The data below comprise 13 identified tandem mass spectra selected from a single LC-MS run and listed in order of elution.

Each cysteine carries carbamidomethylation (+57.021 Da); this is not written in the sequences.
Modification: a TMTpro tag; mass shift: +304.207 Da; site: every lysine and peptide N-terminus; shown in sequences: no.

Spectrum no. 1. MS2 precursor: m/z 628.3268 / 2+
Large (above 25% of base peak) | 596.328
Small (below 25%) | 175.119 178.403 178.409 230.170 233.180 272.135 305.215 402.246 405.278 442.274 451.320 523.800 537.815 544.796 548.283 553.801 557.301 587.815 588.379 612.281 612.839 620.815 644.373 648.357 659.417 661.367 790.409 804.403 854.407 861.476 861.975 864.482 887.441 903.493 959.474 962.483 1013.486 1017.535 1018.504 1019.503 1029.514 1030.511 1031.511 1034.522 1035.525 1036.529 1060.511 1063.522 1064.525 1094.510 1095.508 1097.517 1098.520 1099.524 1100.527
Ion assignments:
y1 +R 175.12
y5 644.37
y6 +C 804.40
b2 +M[Oxidation]C 612.28
b2-CH4SO 548.28
b3-CH4SO 661.37
b6-CH4SO 1017.54
b6-H2O 1063.52
b6-NH3 1064.53
parent-CH4SO^2 596.33
intact tag 305.22
Candidate: M[Oxidation]CIDIQR 90%
Theoretical neutral mass: 1254.6385 Da | Matched intensity: 38% | Bonds covered: 3 of 6 | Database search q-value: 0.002 | Protein match: Muskelin (MKLN1, Q9UL63) | Species: Homo sapiens

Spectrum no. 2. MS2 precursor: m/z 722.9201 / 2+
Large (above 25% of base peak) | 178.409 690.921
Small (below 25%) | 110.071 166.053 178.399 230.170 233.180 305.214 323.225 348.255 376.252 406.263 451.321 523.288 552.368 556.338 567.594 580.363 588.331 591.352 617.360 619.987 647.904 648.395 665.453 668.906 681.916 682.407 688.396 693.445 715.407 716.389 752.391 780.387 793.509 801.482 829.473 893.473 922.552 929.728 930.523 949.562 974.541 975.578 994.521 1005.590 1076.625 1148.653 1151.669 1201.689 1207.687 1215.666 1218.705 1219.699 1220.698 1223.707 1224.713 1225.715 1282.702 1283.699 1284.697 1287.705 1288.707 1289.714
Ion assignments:
y1 +K 451.32
y2 +T 552.37
y3 +L 665.45
y4 +Q 793.51
y5 +E 922.55
b1 +A 376.25
b2 +M[Oxidation] 523.29
b4 +EQ 780.39
b5 +L 893.47
b6 +T 994.52
y6-CH4SO 1005.59
b3-CH4SO 588.33
b4-CH4SO 716.39
b5-CH4SO 829.47
b6-CH4SO 930.52
a1 348.26
a4 752.39
parent-CH4SO^2 690.92
intact tag 305.21
Candidate: AM[Oxidation]EQLTK 90%
Theoretical neutral mass: 1443.8252 Da | Matched intensity: 39% | Bonds covered: 6 of 6 | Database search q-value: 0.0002 | Protein match: 1-phosphatidylinositol 4,5-bisphosphate phosphodiesterase beta-3 (PLCB3, Q01970) | Species: Homo sapiens

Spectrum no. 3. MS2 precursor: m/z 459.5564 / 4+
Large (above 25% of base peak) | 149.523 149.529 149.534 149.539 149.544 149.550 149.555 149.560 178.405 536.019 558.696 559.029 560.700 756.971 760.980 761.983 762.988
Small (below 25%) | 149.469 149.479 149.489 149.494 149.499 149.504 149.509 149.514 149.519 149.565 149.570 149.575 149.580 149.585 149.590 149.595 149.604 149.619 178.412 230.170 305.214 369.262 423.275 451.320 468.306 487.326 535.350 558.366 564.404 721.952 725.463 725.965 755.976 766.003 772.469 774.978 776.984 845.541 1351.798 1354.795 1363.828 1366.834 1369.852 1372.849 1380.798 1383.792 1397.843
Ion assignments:
y1 +K 451.32
y2 +L 564.40
y5 +PPS 845.54
y5^2 423.28
b1^2 +K 369.26
b3-NH3^2 487.33
intact tag 305.21
Candidate: KPRPPSLK 90%
Theoretical neutral mass: 1834.1974 Da | Matched intensity: 7% | Bonds covered: 4 of 7 | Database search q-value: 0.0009 | Protein match: Transforming acidic coiled-coil-containing protein 2 (TACC2, O95359) | Species: Homo sapiens

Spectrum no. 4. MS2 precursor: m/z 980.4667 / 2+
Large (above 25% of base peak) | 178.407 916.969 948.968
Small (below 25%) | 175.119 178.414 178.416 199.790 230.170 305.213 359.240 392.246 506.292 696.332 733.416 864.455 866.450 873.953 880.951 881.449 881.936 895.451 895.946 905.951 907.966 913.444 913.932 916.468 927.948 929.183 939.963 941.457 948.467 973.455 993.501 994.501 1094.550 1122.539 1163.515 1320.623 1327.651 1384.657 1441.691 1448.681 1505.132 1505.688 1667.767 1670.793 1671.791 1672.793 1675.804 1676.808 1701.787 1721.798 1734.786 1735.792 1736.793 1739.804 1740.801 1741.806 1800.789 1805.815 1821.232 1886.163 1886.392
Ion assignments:
y1 +R 175.12
y3 +LA 359.24
b1 +S 392.25
b3 +GG 506.29
b6 +GGL 733.42
b7 +M 864.46
b8 +E 993.50
b9 +E 1122.54
y10-CH4SO 1163.52
a9 1094.55
parent-CH4SO^2 948.47
intact tag 305.21
Candidate: SGGGGLMEEM[Oxidation]NAM[Oxidation]LAR 90%
Theoretical neutral mass: 1958.9185 Da | Matched intensity: 7% | Bonds covered: 8 of 15 | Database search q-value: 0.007 | Protein match: Vasodilator-stimulated phosphoprotein (VASP, P50552) | Species: Homo sapiens

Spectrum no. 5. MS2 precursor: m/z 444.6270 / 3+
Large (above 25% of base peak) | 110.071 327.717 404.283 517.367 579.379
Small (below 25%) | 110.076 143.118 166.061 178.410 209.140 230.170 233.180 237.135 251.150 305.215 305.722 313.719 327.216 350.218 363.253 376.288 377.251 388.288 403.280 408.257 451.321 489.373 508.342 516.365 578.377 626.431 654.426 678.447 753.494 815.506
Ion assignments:
y1 +K 451.32
y2 +G 508.34
y3 +A 579.38
y4 +V 678.45
y5 +H 815.51
y5^2 408.26
b1 +V 404.28
b2 +I 517.37
b3 +H 654.43
b3^2 327.72
b4 +V 753.49
b4^2 377.25
a1 376.29
a2 489.37
a3 626.43
HV-CO internal 209.14
HV internal 237.14
IH internal 251.15
IHV internal 350.22
Imm-H 110.07
intact tag 305.22
Candidate: VIHVAGK 99%
Theoretical neutral mass: 1330.8582 Da | Matched intensity: 92% | Bonds covered: 6 of 6 | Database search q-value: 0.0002 | Protein match: Ataxin-10 (ATXN10, Q9UBB4) | Species: Homo sapiens

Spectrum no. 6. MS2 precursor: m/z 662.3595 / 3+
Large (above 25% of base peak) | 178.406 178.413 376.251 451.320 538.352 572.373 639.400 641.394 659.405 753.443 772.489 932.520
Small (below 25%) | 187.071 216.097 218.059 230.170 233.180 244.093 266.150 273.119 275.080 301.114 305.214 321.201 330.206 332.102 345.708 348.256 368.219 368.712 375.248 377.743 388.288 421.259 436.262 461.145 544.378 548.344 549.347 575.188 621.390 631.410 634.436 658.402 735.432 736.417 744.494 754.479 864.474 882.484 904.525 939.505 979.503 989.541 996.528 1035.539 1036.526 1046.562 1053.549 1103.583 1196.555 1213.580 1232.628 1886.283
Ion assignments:
y1 +K 451.32
y2 +S 538.35
y3 +T 639.40
y4 +N 753.44
y5 +E 882.48
y6 +G 939.51
y7 +G 996.53
y8 +G 1053.55
y9 +C 1213.58
b1 +A 376.25
b3 +PV 572.37
b4 +S 659.41
b5 +I 772.49
b6 +C 932.52
b7 +G 989.54
b8 +G 1046.56
b9 +G 1103.58
b10 +E 1232.63
y3-H2O 621.39
y4-H2O 735.43
y4-NH3 736.42
y4-H2O^2 368.22
y4-NH3^2 368.71
y5-H2O 864.47
y7-NH3 979.50
y8-H2O 1035.54
y8-NH3 1036.53
y9-NH3 1196.56
b4-H2O 641.39
b5-H2O 754.48
a1 348.26
a3 544.38
a4 631.41
a5 744.49
a6 904.53
GE internal 187.07
NT internal 216.10
CG internal 218.06
EN internal 244.09
CGG internal 275.08
GEN internal 301.11
CGGG internal 332.10
intact tag 305.21
Candidate: APVSICGGGENTSK 99%
Theoretical neutral mass: 1984.0545 Da | Matched intensity: 80% | Bonds covered: 12 of 13 | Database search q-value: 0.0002 | Protein match: E3 ubiquitin-protein ligase Praja-1 (PJA1, Q8NG27) | Species: Homo sapiens

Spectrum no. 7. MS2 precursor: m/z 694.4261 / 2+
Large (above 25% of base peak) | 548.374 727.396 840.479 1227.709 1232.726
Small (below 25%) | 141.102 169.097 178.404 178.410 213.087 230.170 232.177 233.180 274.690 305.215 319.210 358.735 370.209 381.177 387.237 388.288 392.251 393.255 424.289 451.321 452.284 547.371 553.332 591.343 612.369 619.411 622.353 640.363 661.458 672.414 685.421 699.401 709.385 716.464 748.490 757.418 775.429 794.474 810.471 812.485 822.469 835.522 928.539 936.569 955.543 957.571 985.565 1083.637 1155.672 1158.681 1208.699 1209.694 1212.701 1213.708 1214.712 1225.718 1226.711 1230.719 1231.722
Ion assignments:
y1 +K 451.32
y2 +P 548.37
y3 +L 661.46
y4 +S 748.49
y5 +S 835.52
y6 +T 936.57
b1 +F 452.28
b2 +T 553.33
b3 +S 640.36
b4 +S 727.40
b5 +L 840.48
b3-H2O 622.35
b4-H2O 709.39
b5-H2O 822.47
a1 424.29
a3 612.37
a4 699.40
a5 812.49
parent-H2O^2 685.42
intact tag 305.22
Candidate: FTSSLPK 99%
Theoretical neutral mass: 1386.8368 Da | Matched intensity: 56% | Bonds covered: 6 of 6 | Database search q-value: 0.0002 | Protein match: Origin recognition complex subunit 3 (ORC3, Q9UBD5) | Species: Homo sapiens

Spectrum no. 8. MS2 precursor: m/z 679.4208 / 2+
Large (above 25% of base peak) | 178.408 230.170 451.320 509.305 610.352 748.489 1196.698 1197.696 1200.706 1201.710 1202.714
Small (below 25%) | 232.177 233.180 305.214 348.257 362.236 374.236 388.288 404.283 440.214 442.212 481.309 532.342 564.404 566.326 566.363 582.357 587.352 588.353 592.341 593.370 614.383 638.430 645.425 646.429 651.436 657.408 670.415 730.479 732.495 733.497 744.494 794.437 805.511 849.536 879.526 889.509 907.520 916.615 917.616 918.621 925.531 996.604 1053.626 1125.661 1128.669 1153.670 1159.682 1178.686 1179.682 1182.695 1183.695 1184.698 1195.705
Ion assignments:
y1 +K 451.32
y2 +L 564.40
y3 +S 651.44
y4 +P 748.49
y5 +T 849.54
y6 +F 996.60
b1 +G 362.24
b2 +F 509.31
b3 +T 610.35
b5 +PS 794.44
b6 +L 907.52
y4-H2O 730.48
b3-H2O 592.34
b6-H2O 889.51
a2 481.31
a3 582.36
a6 879.53
parent-H2O^2 670.42
intact tag 305.21
Candidate: GFTPSLK 99%
Theoretical neutral mass: 1356.8262 Da | Matched intensity: 40% | Bonds covered: 6 of 6 | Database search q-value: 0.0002 | Protein match: Long-chain-fatty-acid--CoA ligase 5 (ACSL5, Q9ULC5) | Species: Homo sapiens

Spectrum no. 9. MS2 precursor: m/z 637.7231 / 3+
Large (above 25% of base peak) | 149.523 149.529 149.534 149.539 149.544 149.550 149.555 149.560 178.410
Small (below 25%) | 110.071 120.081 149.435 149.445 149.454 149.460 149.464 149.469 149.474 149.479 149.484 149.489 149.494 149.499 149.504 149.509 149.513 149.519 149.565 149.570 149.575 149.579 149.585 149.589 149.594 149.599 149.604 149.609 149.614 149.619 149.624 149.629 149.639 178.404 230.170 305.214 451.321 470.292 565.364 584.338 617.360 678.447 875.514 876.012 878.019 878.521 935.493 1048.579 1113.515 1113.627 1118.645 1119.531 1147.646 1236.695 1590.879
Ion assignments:
y1 +K 451.32
y2 +N 565.36
y3 +I 678.45
b3^2 +KSD 470.29
b5^2 +FF 617.36
Imm-F 120.08
intact tag 305.21
Candidate: KSDFFINK 90%
Theoretical neutral mass: 1910.1447 Da | Matched intensity: 5% | Bonds covered: 4 of 7 | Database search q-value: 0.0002 | Protein match: Probable E3 ubiquitin-protein ligase HERC4 (HERC4, Q5GLZ8) | Species: Homo sapiens

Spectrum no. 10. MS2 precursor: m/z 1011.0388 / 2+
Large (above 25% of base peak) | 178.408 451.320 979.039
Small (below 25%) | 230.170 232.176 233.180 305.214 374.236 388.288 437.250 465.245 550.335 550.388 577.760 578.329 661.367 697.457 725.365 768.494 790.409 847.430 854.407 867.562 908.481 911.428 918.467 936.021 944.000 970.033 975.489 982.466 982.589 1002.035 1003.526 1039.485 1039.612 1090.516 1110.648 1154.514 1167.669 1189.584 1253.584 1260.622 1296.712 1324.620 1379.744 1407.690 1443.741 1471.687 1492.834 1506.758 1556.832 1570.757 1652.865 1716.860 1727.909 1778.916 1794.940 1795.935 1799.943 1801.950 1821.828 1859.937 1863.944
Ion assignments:
y1 +K 451.32
y2 +V 550.39
y3 +F 697.46
y4 +A 768.49
y5 +V 867.56
y6 +D 982.59
y7 +G 1039.61
y8 +A 1110.65
y9 +G 1167.67
y10 +E 1296.71
y11 +M[Oxidation] 1443.74
y12 +L 1556.83
b1 +C 465.25
b2 +L 578.33
b3 +M[Oxidation] 725.37
b4 +E 854.41
b5 +G 911.43
b6 +A 982.47
b7 +G 1039.49
b8 +D 1154.51
b9 +V 1253.58
b10 +A 1324.62
b11 +F 1471.69
b12 +V 1570.76
y11-CH4SO 1379.74
y12-CH4SO 1492.83
b3-CH4SO 661.37
b4-CH4SO 790.41
b5-CH4SO 847.43
b6-CH4SO 918.47
b7-CH4SO 975.49
b8-CH4SO 1090.52
b9-CH4SO 1189.58
b10-CH4SO 1260.62
b11-CH4SO 1407.69
b12-CH4SO 1506.76
a1 437.25
a2 550.34
parent-CH4SO^2 979.04
parent-H2O^2 1002.04
intact tag 305.21
Candidate: CLM[Oxidation]EGAGDVAFVK 99%
Theoretical neutral mass: 2020.0619 Da | Matched intensity: 74% | Bonds covered: 12 of 12 | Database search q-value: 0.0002 | Protein match: Serotransferrin (TF, Q29443) | Species: Bos taurus

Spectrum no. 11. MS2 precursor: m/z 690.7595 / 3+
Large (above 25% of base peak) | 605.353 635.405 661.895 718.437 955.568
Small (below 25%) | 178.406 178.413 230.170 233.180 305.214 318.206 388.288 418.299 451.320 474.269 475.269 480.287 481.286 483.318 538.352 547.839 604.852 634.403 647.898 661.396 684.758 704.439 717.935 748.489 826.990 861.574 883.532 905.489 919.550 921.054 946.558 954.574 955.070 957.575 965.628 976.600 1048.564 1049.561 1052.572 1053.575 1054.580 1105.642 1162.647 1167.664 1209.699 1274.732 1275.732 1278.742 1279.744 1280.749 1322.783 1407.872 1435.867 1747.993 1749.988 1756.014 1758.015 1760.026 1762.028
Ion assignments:
y1 +K 451.32
y2 +S 538.35
y3 +P 635.41
y3^2 318.21
y4 +L 748.49
y5 +L 861.57
y6 +D 976.60
y7 +E 1105.64
y9^2 +KD 826.99
b1 +L 418.30
b3 +KD 965.63
b3^2 483.32
b4^2 +E 547.84
b5 +D 1209.70
b5^2 605.35
b6 +L 1322.78
b6^2 661.90
b7 +L 1435.87
b7^2 718.44
y6-NH3^2 480.29
a7 1407.87
parent-H2O^3 684.76
intact tag 305.21
Candidate: LKDEDLLPSK 99%
Theoretical neutral mass: 2069.2554 Da | Matched intensity: 60% | Bonds covered: 8 of 9 | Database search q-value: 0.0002 | Protein match: Leucine carboxyl methyltransferase 1 (LCMT1, Q9UIC8) | Species: Homo sapiens

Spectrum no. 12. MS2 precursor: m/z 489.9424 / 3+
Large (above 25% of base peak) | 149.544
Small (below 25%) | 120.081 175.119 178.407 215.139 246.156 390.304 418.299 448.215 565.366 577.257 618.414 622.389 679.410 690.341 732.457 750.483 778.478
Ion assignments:
y1 +R 175.12
y2 +A 246.16
y4 +SD 448.22
y5 +E 577.26
y6 +L 690.34
b1 +I 418.30
b2 +F 565.37
b3 +G 622.39
b4 +G 679.41
b5 +V 778.48
a1 390.30
a5 750.48
Imm-F 120.08
Candidate: IFGGVLESDAR 99%
Theoretical neutral mass: 1466.8054 Da | Matched intensity: 31% | Bonds covered: 9 of 10 | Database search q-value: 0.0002 | Protein match: HCLS1-associated protein X-1 (HAX1, O00165) | Species: Homo sapiens

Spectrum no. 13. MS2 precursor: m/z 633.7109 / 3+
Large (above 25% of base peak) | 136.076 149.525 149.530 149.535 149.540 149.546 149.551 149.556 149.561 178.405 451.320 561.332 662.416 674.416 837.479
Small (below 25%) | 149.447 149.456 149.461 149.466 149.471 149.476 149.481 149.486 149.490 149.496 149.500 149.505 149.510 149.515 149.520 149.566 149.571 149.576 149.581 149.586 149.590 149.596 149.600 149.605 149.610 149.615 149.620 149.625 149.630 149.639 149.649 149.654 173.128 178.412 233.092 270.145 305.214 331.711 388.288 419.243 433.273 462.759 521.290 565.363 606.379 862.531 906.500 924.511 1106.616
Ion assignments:
y1 +K 451.32
y2 +N 565.36
y3 +P 662.42
y3^2 331.71
y5 +SL 862.53
b1 +Q 433.27
b3 +AG 561.33
b4 +L 674.42
b5 +Y 837.48
b6 +S 924.51
b6-H2O 906.50
b8-H2O 1106.62
Imm-Y 136.08
intact tag 305.21
Candidate: QAGLYSISLPNK 99%
Theoretical neutral mass: 1898.1122 Da | Matched intensity: 29% | Bonds covered: 9 of 11 | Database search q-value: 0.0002 | Protein match: Very-long-chain (3R)-3-hydroxyacyl-CoA dehydratase 2 (HACD2, Q6Y1H2) | Species: Homo sapiens

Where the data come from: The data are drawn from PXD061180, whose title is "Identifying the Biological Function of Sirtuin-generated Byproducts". This sample is of Homo sapiens origin. HCT116 NP-40 lysates treated 30 min with 1 mM metabolite or water, heated 48-58 °C, soluble fraction pooled, SP3 trypsin/LysC digestion, TMTpro labelling, basic RP fractionation (12 fractions), nanoLC-MS/MS on Orbitrap Fusion Lumos, HCD MS2. The sample: strain: HCT116; material: cell lysate; extract: soluble fraction after 48-58 °C heat gradient; multiplexed treatments: water control, O-acetyl-ADP-ribose, ADP-ribose, nicotinamide, NAD, AMP (1 mM each). Proteolytic enzyme: trypsin. The peptide ions were fragmented by HCD; the mass spectrometer was Orbitrap Fusion Lumos.